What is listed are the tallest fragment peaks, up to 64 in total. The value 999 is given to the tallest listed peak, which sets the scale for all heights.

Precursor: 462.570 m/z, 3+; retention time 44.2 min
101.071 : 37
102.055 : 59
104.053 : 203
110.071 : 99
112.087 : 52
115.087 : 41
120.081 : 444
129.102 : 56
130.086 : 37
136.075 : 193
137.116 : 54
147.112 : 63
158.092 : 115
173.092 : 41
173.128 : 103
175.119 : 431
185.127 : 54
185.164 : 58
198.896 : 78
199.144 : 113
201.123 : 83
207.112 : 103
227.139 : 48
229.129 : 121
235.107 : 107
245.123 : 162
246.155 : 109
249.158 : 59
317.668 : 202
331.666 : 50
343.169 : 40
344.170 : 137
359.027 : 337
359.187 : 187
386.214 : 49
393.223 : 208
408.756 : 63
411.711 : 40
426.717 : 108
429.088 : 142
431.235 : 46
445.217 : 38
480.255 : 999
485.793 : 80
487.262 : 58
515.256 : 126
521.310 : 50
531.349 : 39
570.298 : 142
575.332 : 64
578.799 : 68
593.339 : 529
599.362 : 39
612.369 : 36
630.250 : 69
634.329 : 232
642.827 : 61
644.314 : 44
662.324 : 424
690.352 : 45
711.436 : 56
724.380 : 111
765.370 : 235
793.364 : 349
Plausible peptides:
- TQREFMLSFAR (prob. 99%)
Molecular formula: C61H96N18O17S
Theoretical neutral mass: 1384.6922 Da
Matched intensity: 65%
Cleavages seen: 10 of 10
Organism: Homo sapiens
Precursor neutral mass: 1384.688 Da
Peak assignments:
y1: 175.12
y2: 246.16
y3: 393.22
y4: 480.26
y5: 593.34
y6: 724.38
y9++: 578.80
y10++: 642.83
b3: 386.21
b4: 515.26
b5: 662.32
b5++: 331.67
b6: 793.36
y1-NH3: 158.09
y2-NH3: 229.13
y5-H2O: 575.33
b5-H2O: 644.31
b7-NH3++: 445.22
a4: 487.26
a5: 634.33
a6: 765.37
internal LS-CO: 173.13
internal LS: 201.12
internal SF-CO: 207.11
internal SF: 235.11
Imm-Q: 101.07
Imm-E: 102.06
Imm-M: 104.05
Imm-R-NH3: 112.09
Imm-F: 120.08

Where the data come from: The analysed material came from Homo sapiens. Sample conditions: strain: HEK293; material: cells; extract: total proteome; method: SILAC labelling; fraction: 04. The protein sample was treated with trypsin for digestion. Precursor fragmentation: HCD.